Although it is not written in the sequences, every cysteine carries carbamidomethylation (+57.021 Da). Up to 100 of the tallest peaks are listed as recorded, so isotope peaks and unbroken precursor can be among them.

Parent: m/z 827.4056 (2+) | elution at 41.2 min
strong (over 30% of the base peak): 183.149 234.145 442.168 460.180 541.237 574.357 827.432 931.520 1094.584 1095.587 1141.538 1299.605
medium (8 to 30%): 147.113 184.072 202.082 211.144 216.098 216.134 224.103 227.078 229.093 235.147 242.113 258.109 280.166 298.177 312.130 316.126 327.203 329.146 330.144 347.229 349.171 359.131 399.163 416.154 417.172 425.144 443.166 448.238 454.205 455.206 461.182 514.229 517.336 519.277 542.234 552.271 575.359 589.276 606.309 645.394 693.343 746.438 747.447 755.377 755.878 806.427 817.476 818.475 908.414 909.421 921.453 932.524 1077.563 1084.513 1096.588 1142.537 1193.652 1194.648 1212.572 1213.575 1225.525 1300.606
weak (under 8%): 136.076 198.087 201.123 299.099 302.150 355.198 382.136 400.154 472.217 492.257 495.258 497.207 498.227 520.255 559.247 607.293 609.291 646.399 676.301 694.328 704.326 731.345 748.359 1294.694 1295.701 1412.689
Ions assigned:
ion	m/z
y2	234.15
y11	1141.54
y13	1299.61
b3-H2O	224.10
y12	1212.57
y13 M+1	1300.61
y7	693.34
int. SPL	298.18
y11 M+1	1142.54
y9	921.45
y3	349.17
y6	606.31
y8	806.43
y1	147.11
y4	448.24
b3	242.11
y10	1084.51
int. SAG	216.10
y12 M+1	1213.58
y15++	755.38
int. SPL-H2O	280.17
y15++ M+1	755.88
y5	519.28
a4	327.20
y2-H2O	216.13
y6-NH3	589.28
y2 M+1	235.15
immonium Y	136.08
y14	1412.69
b4	355.20
int. SAG-H2O	198.09
b6-H2O	495.26
ID: GSPLSAGYDLSSAVDSK (high)
Modified residues: none
Intensity explained: 32%
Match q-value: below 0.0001

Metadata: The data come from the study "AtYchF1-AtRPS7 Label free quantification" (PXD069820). Source species: Arabidopsis thaliana. The sample: material: whole seedlings; time: 11 days old. The proteins were cleaved with trypsin. Acquisition details: instrument Orbitrap Fusion Lumos, fragmentation HCD.